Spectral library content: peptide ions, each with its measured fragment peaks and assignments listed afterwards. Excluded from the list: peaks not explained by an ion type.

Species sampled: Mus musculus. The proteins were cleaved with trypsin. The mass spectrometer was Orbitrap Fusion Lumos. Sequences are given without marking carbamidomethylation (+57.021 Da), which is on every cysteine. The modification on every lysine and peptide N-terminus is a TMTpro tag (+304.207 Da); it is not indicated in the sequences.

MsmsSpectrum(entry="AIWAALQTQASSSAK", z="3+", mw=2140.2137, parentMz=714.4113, mz=[159.091,212.103,230.113,242.149,305.214,376.251,451.319,489.335,505.330,522.356,609.388,675.414,696.420,746.451,783.452,817.487,854.488,930.571,1083.594], intensity=[1062,985,1125,625,2364,1990,7439,3973,1455,2906,3084,4708,1845,9480,2965,9999,1793,1275,517], ann=["imm(W)","int. QT-H2O","int. QT","int. LQ","whole tag","b1","y1","b2","y2-NH3","y2","y3","b3","y4","b4","y5","b5","y6","b6","y8"])
P(correct): 99%